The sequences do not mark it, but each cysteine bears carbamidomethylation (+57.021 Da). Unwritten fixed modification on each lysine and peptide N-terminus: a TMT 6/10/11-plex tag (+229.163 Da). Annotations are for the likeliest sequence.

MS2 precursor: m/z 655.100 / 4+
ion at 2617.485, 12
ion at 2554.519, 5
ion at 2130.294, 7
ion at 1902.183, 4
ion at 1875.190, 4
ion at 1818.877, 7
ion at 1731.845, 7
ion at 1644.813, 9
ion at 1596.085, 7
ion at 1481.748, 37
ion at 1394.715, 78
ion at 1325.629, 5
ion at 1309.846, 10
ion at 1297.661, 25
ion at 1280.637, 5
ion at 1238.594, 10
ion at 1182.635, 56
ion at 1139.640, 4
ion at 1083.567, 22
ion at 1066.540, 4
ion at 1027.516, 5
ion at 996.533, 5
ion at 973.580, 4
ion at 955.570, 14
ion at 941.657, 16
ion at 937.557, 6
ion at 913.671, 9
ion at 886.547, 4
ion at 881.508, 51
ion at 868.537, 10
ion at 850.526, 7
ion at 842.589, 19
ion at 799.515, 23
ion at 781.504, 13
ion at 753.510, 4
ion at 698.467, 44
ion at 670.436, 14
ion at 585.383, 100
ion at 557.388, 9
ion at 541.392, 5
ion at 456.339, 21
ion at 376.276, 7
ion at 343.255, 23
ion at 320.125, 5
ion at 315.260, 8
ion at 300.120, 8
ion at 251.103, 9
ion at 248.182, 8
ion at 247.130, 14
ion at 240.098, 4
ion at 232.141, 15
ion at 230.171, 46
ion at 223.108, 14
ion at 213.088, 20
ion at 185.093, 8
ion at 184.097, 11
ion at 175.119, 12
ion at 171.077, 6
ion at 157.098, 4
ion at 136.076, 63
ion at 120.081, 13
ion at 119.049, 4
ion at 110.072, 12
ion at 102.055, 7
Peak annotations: y1 175.119 | y2 232.141 | y5 881.508 | y6 996.533 | y7 1083.567 | y8 1182.635 | y9 1297.661 | y10 1394.715 | y11 1481.748 | y12 1644.813 | y13 1731.845 | y14 1818.877 | b1 343.255 | b2 456.339 | b3 585.383 | b4 698.467 | b5 799.515 | b6 886.547 | b7 973.580 | y7-NH3 1066.540 | y9-NH3 1280.637 | b5-H2O 781.504 | b6-H2O 868.537 | b7-H2O 955.570 | a1 315.260 | a3 557.388 | int. SP-CO 157.098 | int. SP 185.093 | int. PD 213.088 | int. SY-CO 223.108 | int. SY 251.103 | int. SPD 300.120 | Imm-E 102.055 | Imm-Y 136.076 | whole tag 230.171
Best candidate: LLELTSSYSPDVSDYKEGR
Match confidence: almost certain, 99%
Modified residues: only the fixed ones
Matched intensity: 77%
Source protein: Coilin (COIL, P38432)
Protein positions: 481-499
Protein's organism: Homo sapiens
Neutral mass: 2616.371 Da
Residues the ladder does not order: Y15-E17

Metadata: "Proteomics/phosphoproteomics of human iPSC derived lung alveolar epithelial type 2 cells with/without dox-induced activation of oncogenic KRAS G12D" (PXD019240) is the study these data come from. Organism(s): Homo sapiens. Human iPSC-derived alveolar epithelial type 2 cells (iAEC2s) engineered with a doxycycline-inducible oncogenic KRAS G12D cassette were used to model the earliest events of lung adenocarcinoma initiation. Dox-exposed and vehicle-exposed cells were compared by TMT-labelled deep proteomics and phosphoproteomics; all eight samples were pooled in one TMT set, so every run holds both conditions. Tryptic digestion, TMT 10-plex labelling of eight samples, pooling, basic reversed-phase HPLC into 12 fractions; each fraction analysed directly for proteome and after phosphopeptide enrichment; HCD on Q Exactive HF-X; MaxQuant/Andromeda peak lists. Recorded for this sample: strain: iPSC line with NKX2-1 GFP and SFTPC tdTomato reporters; material: iPSC-derived alveolar epithelial type 2 cells; genotype: doxycycline-inducible KRAS G12D in AAVS1; extract: whole proteome; tmt mix: doxycycline vs vehicle. Proteins were proteolysed with trypsin. Source instrument: Q Exactive HF-X. Note that fragments of known charge are reported as if singly charged.